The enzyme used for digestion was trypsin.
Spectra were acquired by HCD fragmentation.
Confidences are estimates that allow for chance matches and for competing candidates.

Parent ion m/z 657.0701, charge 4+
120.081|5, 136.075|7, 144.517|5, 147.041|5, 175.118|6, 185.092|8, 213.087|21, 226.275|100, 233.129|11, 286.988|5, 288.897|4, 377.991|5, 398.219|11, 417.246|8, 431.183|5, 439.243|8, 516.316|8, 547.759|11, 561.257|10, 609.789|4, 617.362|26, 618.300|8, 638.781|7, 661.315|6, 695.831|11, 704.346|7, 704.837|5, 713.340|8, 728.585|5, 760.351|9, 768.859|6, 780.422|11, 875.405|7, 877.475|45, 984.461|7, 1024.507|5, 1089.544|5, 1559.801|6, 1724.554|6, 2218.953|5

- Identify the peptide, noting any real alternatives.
  1. LFHQQSDQHLSSQPDPYTVLER (very strong, 99%)

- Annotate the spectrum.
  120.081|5 imm F, 136.075|7 imm Y, 144.517|5 ?, 147.041|5 ?, 175.118|6 y1, 185.092|8 internal PD-CO, 213.087|21 internal PD, 226.275|100 ?, 233.129|11 ?, 286.988|5 ?, 288.897|4 ?, 377.991|5 ?, 398.219|11 b3, 417.246|8 y3, 431.183|5 ?, 439.243|8 y7²⁺, 516.316|8 y4, 547.759|11 ?, 561.257|10 b9²⁺, 609.789|4 ?, 617.362|26 y5, 618.300|8 ?, 638.781|7 ?, 661.315|6 b11²⁺, 695.831|11 b12-H2O²⁺, 704.346|7 ?, 704.837|5 b12²⁺, 713.340|8 ?, 728.585|5 ?, 760.351|9 b13-NH3²⁺, 768.859|6 b13²⁺, 780.422|11 y6, 875.405|7 ?, 877.475|45 y7, 984.461|7 b8, 1024.507|5 ?, 1089.544|5 y9, 1559.801|6 ?, 1724.554|6 ?, 2218.953|5 ?